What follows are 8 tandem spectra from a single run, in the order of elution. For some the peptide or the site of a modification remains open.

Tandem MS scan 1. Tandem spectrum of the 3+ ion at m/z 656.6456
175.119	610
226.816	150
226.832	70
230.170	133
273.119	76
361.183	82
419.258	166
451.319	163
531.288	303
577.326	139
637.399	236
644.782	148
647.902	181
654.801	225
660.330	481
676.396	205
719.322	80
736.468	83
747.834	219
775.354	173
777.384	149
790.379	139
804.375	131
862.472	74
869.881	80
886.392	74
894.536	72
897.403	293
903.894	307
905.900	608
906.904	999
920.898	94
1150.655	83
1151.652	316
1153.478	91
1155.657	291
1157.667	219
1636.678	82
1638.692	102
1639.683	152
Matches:
- (+304.21)-NFD(-18.01)NMREDEGLADR (0.85)
Calculated mass: 1966.9128 Da
Marked peaks: 175.119 (y1) | 660.330 (y6) | 531.288 (y5) | 897.403 (b13^2) | 654.801 (b8^2) | 747.834 (b10^2) | 775.354 (y7) | 419.258 (b1) | 777.384 (b4) | 644.782 (y11-NH3^2) | 804.375 (b11^2) | 361.183 (y3) | 719.322 (b9^2) | 273.119 (y2-NH3) | 886.392 (y8-H2O)

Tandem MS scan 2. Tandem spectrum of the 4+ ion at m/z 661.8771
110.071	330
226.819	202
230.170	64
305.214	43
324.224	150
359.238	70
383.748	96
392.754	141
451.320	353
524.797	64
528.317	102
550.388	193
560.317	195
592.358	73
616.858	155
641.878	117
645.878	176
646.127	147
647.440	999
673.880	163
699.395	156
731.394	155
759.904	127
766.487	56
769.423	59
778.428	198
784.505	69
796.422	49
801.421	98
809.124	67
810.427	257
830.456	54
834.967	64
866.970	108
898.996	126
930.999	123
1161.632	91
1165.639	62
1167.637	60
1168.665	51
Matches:
- (+304.21)-RNM(+15.99)INVALNN(+0.98)GTLQHPVK(+304.21) (0.98)
Calculated mass: 2643.4776 Da
Marked peaks: 647.440 (y3) | 451.320 (y1) | 110.071 (immonium H) | 810.427 (b12^2) | 560.317 (b7^2) | 550.388 (y2) | 645.878 (prec-CH4SO^4) | 673.880 (b9^2) | 616.858 (b8^2) | 731.394 (b10^2) | 324.224 (y3^2) | 646.127 (prec-CH4SO^4 iso1) | 392.754 (y4^2) | 759.904 (b11^2) | 930.999 (b14^2) | 866.970 (b13^2) | 801.421 (b12-H2O^2) | 592.358 (y8^2) | 784.505 (y4) | 524.797 (b6^2) | 766.487 (y4-H2O) | 305.214 (whole tag)

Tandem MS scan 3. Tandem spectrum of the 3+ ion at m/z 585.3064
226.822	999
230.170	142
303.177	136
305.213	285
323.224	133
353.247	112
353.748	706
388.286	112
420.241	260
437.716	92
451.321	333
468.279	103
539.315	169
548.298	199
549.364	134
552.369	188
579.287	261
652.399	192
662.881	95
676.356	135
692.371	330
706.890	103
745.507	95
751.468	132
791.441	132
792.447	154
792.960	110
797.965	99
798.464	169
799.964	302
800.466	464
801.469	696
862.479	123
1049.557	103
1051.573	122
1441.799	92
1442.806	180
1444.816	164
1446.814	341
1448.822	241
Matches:
- (+304.21)-DQQSQ(+0.98)AVLFEQR (0.85)
Calculated mass: 1752.8967 Da
Marked peaks: 692.371 (y5) | 305.213 (whole tag) | 579.287 (y4) | 420.241 (b1) | 548.298 (b2) | 303.177 (y2) | 676.356 (b3) | 791.441 (y6) | 862.479 (y7)

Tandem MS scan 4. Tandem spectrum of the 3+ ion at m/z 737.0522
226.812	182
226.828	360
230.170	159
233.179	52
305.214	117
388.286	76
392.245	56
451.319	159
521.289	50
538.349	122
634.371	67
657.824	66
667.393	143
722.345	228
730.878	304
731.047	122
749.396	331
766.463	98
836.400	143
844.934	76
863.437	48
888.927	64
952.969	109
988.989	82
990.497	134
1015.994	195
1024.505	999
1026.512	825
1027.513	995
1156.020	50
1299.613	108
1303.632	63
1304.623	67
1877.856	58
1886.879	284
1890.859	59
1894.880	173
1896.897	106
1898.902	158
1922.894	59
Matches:
- (+304.21)-SELDNGTVTAEVESK(+304.21) and a sodium ion in place of a proton (+21.982 Da), position not fixed by the fragments (0.90)
Marked peaks: 749.396 (b4) | 730.878 (y11^2) | 451.319 (y1) | 667.393 (y3) | 538.349 (y2) | 731.047 (prec-H2O^3) | 305.214 (whole tag) | 766.463 (y4) | 844.934 (y13^2) | 634.371 (b3) | 392.245 (b1) | 521.289 (b2) | 863.437 (b5)

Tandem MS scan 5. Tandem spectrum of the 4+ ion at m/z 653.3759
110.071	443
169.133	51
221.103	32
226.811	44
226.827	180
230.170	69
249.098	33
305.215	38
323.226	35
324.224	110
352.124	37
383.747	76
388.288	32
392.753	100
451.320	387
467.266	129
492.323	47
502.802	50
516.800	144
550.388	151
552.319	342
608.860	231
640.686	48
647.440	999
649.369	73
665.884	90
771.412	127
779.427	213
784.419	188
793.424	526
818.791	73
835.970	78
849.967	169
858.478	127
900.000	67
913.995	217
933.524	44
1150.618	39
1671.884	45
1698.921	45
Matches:
- (+304.21)-RNMINVALNN(-17.03)GTLQHPVK(+304.21) (0.60)
- (+304.21)-RNMINVALN(-17.03)NGTLQHPVK(+304.21) (0.10)
The peaks do not settle the modification site.
Marked peaks for the leading candidate: 647.440 (y3) | 793.424 (b12^2) | 110.071 (immonium H) | 451.320 (y1) | 552.319 (b7^2) | 608.860 (b8^2) | 913.995 (b14^2) | 784.419 (b12-H2O^2) | 849.967 (b13^2) | 550.388 (y2) | 516.800 (b6^2) | 467.266 (b5^2) | 324.224 (y3^2) | 392.753 (y4^2) | 665.884 (b9^2) | 1698.921 (b13) | 933.524 (b5) | 305.215 (whole tag)

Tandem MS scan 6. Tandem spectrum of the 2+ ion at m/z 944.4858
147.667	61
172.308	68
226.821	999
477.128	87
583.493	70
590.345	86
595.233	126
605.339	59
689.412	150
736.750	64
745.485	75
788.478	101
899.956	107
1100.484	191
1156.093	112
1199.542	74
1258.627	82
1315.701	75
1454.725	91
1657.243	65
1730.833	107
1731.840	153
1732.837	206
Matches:
- (+304.21)-EGVVVPPVPDQEPEA with a sodium ion in place of a proton (+21.982 Da) (unlocalised) (0.40)
Marked peaks: 1100.484 (y10) | 689.412 (b4) | 595.233 (y5) | 788.478 (b5) | 1454.725 (y14) | 590.345 (b3) | 1199.542 (y11)

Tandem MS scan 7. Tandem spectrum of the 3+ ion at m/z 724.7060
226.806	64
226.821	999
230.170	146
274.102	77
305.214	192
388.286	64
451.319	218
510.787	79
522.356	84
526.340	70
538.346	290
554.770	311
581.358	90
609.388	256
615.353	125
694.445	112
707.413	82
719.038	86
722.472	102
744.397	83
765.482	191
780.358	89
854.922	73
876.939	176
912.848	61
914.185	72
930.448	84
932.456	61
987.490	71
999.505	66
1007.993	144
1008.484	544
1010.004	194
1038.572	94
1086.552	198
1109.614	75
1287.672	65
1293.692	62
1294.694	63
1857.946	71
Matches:
- (+304.21)-DTTTIIDGVGEEAAIQGR and a sodium ion in place of a proton (+21.982 Da), position not fixed by the fragments (0.40)
Marked peaks: 1086.552 (b7) | 305.214 (whole tag) | 876.939 (y17^2) | 615.353 (y6) | 719.038 (prec-NH3^3) | 930.448 (y9) | 744.397 (y7)

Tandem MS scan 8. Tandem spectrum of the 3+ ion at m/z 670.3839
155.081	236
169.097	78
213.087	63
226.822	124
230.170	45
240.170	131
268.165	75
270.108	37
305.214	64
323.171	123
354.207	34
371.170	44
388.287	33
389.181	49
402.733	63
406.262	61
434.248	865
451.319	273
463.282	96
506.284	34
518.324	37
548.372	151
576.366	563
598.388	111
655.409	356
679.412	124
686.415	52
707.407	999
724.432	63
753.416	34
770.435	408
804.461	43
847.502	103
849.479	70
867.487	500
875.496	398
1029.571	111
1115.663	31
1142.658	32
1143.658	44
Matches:
- (+304.21)-TGLMPAPGLPN(+0.98)GFK(+304.21) (0.99)
Calculated mass: 2008.1313 Da
Marked peaks: 707.407 (b4) | 434.248 (y5^2) | 576.366 (b3) | 867.487 (y5) | 770.435 (y4) | 875.496 (b6) | 655.409 (y3) | 451.319 (y1) | 155.081 (int PG) | 548.372 (a3) | 679.412 (a4) | 323.171 (int PAPG) | 598.388 (y2) | 1029.571 (b8) | 847.502 (a6) | 463.282 (b2) | 169.097 (int PA) | 268.165 (int PGL) | 305.214 (whole tag) | 213.087 (int PN(+0.98)) | 406.262 (b1) | 1143.658 (b9 iso1) | 804.461 (b5) | 270.108 (int PN(+0.98)G) | 753.416 (y4-NH3) | 1142.658 (b9)

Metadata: The peptides come from proteins digested with trypsin. MS/MS acquired on Orbitrap Fusion Lumos.